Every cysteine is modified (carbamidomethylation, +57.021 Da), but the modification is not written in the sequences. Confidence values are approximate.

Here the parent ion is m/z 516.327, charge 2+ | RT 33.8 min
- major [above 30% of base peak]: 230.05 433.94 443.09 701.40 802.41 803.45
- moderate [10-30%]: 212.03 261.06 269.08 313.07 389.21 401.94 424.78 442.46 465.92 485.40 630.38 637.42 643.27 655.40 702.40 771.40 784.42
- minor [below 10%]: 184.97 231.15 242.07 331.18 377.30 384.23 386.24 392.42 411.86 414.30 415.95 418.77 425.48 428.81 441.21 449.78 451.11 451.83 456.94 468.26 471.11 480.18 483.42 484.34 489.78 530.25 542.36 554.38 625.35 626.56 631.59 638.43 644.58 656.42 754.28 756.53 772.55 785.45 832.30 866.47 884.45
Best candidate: TKTAKLKLE - 0.99
Theoretical neutral mass: 1030.6386 Da
From protein: Putative leucine--tRNA ligase, cytoplasmic (lrs1, Q10490)
Residues: 13-21
Protein's organism: Schizosaccharomyces pombe
Observed mass: 1030.639 Da
Order not shown by the fragments: none
Explained peaks: 261.06: y_2 | 389.21: y_3 | 630.38: y_5 | 701.40: y_6 | 802.41: y_7 | 401.94: y_7++ | 465.92: y_8++ | 230.05: b_2 | 331.18: b_3 | 530.25: b_5 | 643.27: b_6 | 771.40: b_7 | 386.24: b_7++ | 884.45: b_8 | 784.42: y_7-H2O | 212.03: b_2-H2O | 313.07: b_3-H2O | 384.23: b_4-H2O | 625.35: b_6-H2O | 866.47: b_8-H2O | 702.40: y_6 isotope | 772.55: b_7 isotope | 785.45: y_7-H2O isotope | 803.45: y_7 isotope

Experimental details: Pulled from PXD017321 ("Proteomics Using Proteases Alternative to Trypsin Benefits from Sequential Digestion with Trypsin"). The sample was obtained from Schizosaccharomyces pombe OY26. Experimental condition: strain: oy26; material: whole cell lysate; extract: in-gel digest with GluC. The protease used was Glu-C. Fragmentation was carried out by CID, with LTQ Orbitrap Elite as the instrument. Low-resolution MS/MS; allow 0.5 m/z on fragment masses.